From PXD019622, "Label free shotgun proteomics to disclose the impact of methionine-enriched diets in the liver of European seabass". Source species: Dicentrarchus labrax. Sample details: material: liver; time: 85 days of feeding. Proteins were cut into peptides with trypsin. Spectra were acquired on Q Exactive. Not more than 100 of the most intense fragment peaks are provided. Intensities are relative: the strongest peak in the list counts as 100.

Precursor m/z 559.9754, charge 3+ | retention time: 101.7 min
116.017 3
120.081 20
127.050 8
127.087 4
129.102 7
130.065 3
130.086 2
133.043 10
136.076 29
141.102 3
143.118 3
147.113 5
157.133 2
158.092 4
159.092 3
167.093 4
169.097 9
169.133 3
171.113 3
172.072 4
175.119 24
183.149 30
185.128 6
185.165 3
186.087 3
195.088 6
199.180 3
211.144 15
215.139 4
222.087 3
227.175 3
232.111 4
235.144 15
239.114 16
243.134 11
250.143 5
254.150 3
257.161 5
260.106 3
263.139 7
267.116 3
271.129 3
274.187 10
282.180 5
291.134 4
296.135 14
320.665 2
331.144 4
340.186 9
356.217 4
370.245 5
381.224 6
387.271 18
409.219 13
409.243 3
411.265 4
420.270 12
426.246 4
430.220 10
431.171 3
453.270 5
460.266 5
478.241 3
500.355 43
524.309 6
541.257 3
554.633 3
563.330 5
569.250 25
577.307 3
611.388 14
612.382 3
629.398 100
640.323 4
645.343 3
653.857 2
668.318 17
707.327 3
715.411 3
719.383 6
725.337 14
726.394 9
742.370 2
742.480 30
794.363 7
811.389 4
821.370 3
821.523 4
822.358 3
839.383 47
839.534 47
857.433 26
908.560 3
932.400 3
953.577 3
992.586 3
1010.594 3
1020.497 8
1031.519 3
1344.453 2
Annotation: 175.12 [y1 +R], 274.19 [y2 +V], 387.27 [y3 +I], 500.36 [y4 +I], 629.40 [y5 +E], 742.48 [y6 +L], 839.53 [y7 +P], 420.27 [y7^2], 953.58 [y8 +N], 1010.59 [y9 +G], 239.11 [b2 +TH], 296.14 [b3 +G], 409.22 [b4 +I], 569.25 [b5 +C[+57.0215]], 668.32 [b6 +V], 725.34 [b7 +G], 839.38 [b8 +N], 158.09 [y1-NH3], 257.16 [y2-NH3], 370.25 [y3-NH3], 611.39 [y5-H2O], 821.52 [y7-H2O], 411.27 [y7-H2O^2], 992.59 [y9-H2O], 707.33 [b7-H2O], 821.37 [b8-H2O], 822.36 [b8-NH3], 381.22 [a4], 541.26 [a5], 640.32 [a6], 811.39 [a8], 143.12 [int. GI-CO], 167.09 [int. HG-CO], 171.11 [int. GI], 172.07 [int. GN], 183.15 [int. PL-CO], 195.09 [int. HG], 199.18 [int. II-CO], 211.14 [int. PL], 215.14 [int. LE-CO], 227.18 [int. II], 232.11 [int. C[+57.0215]V-CO], 243.13 [int. LE], 260.11 [int. C[+57.0215]V], 331.14 [int. GIC[+57.0215]], 340.19 [int. PLE], 356.22 [int. LEI], 431.17 [int. C[+57.0215]VGN], 453.27 [int. PLEI], 133.04 [Imm-C(cam)]
Proposed peptide: THGIC[+57.0215]VGNPLEIIVR 0.99
Modifications: carbamidomethylation on C5; Chemical formula: C73H124N22O21S; Calculated mass: 1676.9032 Da; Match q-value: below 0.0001; Neutral mass: 1676.904 Da; Residues whose order the peaks leave open: T1-H2